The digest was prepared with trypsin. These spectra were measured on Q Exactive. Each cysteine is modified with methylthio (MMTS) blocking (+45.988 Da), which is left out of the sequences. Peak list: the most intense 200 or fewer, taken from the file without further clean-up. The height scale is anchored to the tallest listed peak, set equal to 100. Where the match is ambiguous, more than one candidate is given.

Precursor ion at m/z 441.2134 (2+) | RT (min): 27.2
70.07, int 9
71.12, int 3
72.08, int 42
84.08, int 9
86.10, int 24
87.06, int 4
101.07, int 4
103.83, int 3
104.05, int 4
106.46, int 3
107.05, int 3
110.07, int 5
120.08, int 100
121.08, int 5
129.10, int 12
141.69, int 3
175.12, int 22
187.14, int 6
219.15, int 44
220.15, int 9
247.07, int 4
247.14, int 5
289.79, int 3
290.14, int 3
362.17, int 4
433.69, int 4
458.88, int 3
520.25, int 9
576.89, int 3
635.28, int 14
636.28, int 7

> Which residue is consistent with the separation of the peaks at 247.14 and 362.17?
It works out to 115.03, which fits aspartate (D) (residue mass 115.03).

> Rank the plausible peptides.
FVDMVDR
Confidence in the match: 95%

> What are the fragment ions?
Imm-F 120.08 | a(2) 219.15 | Imm-V 72.08 | y(1) 175.12 | y(5) 635.28 | y(4) 520.25 | a(2) iso1 220.15 | y(5) iso1 636.28 | b(2) 247.14 | Imm-F iso1 121.08 | int DM 247.07 | b(3) 362.17 | Imm-M 104.05 | y(2) 290.14